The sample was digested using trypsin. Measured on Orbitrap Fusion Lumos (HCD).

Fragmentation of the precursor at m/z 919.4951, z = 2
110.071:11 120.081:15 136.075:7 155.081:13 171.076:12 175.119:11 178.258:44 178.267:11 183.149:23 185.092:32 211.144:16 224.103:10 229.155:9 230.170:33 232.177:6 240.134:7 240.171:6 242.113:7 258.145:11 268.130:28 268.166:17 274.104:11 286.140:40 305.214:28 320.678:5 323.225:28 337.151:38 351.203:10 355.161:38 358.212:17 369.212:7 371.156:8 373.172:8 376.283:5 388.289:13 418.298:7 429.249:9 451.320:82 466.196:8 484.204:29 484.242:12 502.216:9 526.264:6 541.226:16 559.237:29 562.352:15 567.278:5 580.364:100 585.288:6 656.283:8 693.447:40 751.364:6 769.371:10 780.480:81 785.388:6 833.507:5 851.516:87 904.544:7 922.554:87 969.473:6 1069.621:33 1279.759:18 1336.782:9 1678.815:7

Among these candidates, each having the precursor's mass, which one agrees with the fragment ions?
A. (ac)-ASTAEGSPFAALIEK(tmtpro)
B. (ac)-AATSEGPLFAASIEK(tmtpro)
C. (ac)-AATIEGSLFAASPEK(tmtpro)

Option B, (ac)-AATSEGPLFAASIEK(tmtpro). The matched b and y ions number 8 for A, 16 for B and 5 for C.

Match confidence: firm
Peak assignments:
m/z 451.320: y1
m/z 580.364: y2
m/z 693.447: y3
m/z 780.480: y4
m/z 851.516: y5
m/z 922.554: y6
m/z 1069.621: y7
m/z 1279.759: y9
m/z 1336.782: y10
m/z 185.092: b2
m/z 286.140: b3
m/z 373.172: b4
m/z 502.216: b5
m/z 559.237: b6
m/z 656.283: b7
m/z 769.371: b8
m/z 562.352: y2-H2O
m/z 833.507: y5-H2O
m/z 904.544: y6-H2O
m/z 268.130: b3-H2O
m/z 355.161: b4-H2O
m/z 484.204: b5-H2O
m/z 541.226: b6-H2O
m/z 751.364: b8-H2O
m/z 969.473: b10-H2O
m/z 258.145: a3
m/z 155.081: internal GP
m/z 183.149: internal PL-CO
m/z 211.144: internal PL
m/z 268.166: internal GPL
m/z 274.104: internal SEG
m/z 358.212: internal PLF
m/z 371.156: internal SEGP
m/z 429.249: internal PLFA
m/z 120.081: Imm-F
m/z 305.214: intact tag